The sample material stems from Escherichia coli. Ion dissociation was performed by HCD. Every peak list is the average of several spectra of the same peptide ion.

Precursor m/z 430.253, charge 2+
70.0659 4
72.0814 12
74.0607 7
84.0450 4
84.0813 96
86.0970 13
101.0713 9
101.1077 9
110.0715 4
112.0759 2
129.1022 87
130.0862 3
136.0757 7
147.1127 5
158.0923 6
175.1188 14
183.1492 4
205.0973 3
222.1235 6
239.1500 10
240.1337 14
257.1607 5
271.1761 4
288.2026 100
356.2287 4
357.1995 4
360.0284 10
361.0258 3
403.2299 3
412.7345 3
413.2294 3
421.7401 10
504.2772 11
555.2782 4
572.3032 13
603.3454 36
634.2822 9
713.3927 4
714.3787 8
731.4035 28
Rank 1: KQVTDLR, confident
Modified residues: none; Formula: C36H66N12O12; Explained intensity: 73%; Cleavages seen: 6 of 6; Order taken from the database: none
Fragment ions: y1 = 175.12, y2 = 288.20, y3 = 403.23, y4 = 504.28, y5 = 603.35, y6 = 731.40, b2 = 257.16, b3 = 356.23, b5 = 572.30, y1-NH3 = 158.09, y2-NH3 = 271.18, y6-H2O = 713.39, y6-NH3 = 714.38, y6-H2O(2+) = 357.20, b2-H2O = 239.15, b2-NH3 = 240.13, b5-NH3 = 555.28, a1 = 101.11, prec-NH3(2+) = 421.74, imm. V = 72.08, imm. T = 74.06, imm. Q-NH3 = 84.05, imm. K-NH3 = 84.08, imm. L/I = 86.10, imm. Q = 101.07